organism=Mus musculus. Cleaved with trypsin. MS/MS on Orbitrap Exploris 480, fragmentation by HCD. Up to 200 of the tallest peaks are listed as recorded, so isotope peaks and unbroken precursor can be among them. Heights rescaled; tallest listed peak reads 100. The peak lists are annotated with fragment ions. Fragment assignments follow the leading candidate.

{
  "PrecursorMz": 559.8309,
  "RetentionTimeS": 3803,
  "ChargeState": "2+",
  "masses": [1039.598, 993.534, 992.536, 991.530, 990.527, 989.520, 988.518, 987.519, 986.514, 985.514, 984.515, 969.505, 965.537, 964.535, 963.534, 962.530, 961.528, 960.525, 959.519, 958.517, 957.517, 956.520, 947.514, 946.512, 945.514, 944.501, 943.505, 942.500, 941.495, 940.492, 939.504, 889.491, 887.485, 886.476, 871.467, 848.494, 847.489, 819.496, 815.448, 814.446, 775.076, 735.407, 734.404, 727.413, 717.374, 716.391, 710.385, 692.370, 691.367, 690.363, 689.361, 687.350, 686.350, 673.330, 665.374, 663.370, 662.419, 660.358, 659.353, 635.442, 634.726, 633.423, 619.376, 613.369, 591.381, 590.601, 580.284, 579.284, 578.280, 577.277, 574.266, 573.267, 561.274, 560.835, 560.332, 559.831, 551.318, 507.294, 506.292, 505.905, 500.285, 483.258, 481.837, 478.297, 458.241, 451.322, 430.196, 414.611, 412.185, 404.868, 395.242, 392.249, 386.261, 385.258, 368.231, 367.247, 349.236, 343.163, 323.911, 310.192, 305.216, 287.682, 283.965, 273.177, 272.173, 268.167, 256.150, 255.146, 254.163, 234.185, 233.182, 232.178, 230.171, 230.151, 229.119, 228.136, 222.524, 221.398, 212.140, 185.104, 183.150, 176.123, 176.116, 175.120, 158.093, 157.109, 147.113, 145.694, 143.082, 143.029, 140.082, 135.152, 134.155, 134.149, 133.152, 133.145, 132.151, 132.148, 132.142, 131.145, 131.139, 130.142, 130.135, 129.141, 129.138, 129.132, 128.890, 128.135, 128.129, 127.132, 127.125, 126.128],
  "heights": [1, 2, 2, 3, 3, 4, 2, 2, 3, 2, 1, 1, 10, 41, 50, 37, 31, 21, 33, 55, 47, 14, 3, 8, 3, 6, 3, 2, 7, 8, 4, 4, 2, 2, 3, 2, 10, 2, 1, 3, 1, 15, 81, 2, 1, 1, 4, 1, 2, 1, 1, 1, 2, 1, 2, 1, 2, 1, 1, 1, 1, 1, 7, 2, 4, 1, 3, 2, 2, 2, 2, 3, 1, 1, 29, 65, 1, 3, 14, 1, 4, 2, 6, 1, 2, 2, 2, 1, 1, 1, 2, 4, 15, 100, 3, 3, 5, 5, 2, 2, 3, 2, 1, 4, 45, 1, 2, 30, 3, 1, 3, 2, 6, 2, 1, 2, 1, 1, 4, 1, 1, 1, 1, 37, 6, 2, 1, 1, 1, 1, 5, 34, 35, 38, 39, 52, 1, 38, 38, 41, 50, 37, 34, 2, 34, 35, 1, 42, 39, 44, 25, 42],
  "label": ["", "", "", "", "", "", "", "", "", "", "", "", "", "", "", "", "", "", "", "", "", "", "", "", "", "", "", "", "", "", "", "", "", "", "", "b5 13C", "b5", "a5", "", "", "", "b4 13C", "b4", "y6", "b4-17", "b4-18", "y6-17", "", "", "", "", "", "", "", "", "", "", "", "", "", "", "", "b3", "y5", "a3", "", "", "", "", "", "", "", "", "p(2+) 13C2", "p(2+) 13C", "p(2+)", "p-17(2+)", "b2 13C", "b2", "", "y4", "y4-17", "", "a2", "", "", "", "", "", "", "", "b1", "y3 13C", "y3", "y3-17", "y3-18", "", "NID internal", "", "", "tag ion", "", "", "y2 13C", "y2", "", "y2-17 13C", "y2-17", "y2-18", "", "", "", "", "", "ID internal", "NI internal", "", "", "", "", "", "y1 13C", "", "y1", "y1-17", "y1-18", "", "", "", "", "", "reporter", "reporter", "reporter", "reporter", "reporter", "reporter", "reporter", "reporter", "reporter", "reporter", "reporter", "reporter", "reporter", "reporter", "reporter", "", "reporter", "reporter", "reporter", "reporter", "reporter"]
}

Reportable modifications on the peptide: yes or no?
Yes. Modification list: a TMTpro tag on the N-terminus.

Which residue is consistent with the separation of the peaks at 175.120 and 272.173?
The spacing comes out at 97.053. That corresponds to proline (P), residue mass 97.053.

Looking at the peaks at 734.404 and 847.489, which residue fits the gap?
The separation is 113.085, consistent with leucine or isoleucine (L/I) at residue mass 113.084.

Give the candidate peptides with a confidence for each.
(+304.21)-SNIDIPR [secure]

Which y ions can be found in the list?
y1, y2, y3, y4, y5 and y6.

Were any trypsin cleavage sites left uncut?
No missed sites.

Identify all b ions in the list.
b1, b2, b3, b4 and b5.